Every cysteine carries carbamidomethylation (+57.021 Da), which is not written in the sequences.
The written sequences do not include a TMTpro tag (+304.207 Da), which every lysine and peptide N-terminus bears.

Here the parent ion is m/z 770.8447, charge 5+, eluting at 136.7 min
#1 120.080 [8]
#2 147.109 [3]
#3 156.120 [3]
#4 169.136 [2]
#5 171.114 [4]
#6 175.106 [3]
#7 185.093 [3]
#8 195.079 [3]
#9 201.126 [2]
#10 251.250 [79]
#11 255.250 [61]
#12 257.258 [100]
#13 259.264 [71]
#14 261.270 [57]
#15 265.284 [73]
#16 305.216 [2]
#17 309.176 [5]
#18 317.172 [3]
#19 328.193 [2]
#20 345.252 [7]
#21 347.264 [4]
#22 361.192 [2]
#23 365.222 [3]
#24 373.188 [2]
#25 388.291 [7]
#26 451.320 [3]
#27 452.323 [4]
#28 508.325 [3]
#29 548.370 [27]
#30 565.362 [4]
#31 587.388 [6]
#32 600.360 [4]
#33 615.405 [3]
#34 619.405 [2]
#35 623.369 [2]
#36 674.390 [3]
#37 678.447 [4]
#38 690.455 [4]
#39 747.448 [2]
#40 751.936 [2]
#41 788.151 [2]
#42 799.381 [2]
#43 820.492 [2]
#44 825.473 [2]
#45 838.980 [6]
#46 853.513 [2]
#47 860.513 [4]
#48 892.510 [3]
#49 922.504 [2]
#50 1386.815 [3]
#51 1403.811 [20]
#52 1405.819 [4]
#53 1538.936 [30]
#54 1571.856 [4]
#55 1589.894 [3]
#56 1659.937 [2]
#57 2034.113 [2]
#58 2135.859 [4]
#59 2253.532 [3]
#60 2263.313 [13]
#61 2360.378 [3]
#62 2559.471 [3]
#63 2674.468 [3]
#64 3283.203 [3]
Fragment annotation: imm. F = 120.080; whole tag = 305.216; y1+ = 451.320; b3++ = 508.325; y2+ = 548.370; b5++ = 600.360; y3+ = 619.405; y4+ = 690.455; b8++ = 751.936; b10++ = 838.980; b17+++ = 892.510; b7+ = 1403.811; b22-H2O++ = 1571.856; b9+ = 1589.894; b10-NH3+ = 1659.937; b13+ = 2263.313; b14+ = 2360.378
Putative peptide: FKMPSFGVSSPGKPTVDASLDVAAPK (99%)
Formula: C151[13C]28H289N33[15N]8O48S
Calculated monoisotopic mass: 3849.1857 Da
Neutral mass: 3849.187 Da
Order taken from the database: F1-M3, P4-S5, F6-G7, P11-K13, T15-D17, A18-V22

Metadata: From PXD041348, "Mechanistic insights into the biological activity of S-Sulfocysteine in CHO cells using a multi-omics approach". Origin (species): Cricetulus griseus. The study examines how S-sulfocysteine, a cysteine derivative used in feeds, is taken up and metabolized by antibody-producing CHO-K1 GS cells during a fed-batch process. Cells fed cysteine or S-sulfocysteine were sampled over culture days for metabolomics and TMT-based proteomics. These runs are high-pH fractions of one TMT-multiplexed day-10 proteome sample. Conditions of this sample: run type: fraction series; strain: CHO-K1 GS; material: cells; extract: tryptic peptides, high pH reversed-phase fraction; fraction: fraction 4. The peptides result from digestion with trypsin. Measured on timsTOF Pro.